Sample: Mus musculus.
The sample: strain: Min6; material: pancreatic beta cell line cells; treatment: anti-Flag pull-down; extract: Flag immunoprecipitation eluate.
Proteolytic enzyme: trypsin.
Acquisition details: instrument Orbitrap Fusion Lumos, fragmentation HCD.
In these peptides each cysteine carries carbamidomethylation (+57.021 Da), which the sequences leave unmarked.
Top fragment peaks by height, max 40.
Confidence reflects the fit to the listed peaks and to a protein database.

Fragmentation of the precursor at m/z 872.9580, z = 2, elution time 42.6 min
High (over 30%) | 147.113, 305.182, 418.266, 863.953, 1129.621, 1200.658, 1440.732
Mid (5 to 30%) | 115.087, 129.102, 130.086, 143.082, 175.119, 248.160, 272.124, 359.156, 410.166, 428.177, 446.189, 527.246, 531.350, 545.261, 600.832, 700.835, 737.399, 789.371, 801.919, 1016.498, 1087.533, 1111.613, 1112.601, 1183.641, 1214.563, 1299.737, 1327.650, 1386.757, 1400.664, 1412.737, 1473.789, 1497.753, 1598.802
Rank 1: AAESSVAPSREELLGTK
Confidence: confident, 99%
PTMs: none | Molecular formula: C73H125N21O28 | Theoretical neutral mass: 1743.9003 Da | Precursor error: +0.7 ppm | Cleavages seen: 11 of 16 | Source protein: Small ribosomal subunit protein mS35 (Mrps35, Q8BJZ4) | Position in protein: 268-284 | Neutral mass: 1743.901 Da
Peak labels: a2 = 115.09, y1-H2O = 129.10, y1-NH3 = 130.09, b2 = 143.08, y1 = 147.11, y2 = 248.16, b3 = 272.12, y3 = 305.18, b4 = 359.16, y4 = 418.27, b5-H2O = 428.18, b5 = 446.19, b6-H2O = 527.25, y5 = 531.35, b6 = 545.26, y11 2+ = 600.83, y14 2+ = 737.40, y15 2+ = 801.92, parent-H2O 2+ = 863.95, y10-H2O = 1111.61, y10-NH3 = 1112.60, y10 = 1129.62, y11-NH3 = 1183.64, y11 = 1200.66, b12 = 1214.56, y12 = 1299.74, b13 = 1327.65, y13 = 1386.76, a14 = 1412.74, b14 = 1440.73, y14 = 1473.79, b15 = 1497.75, b16 = 1598.80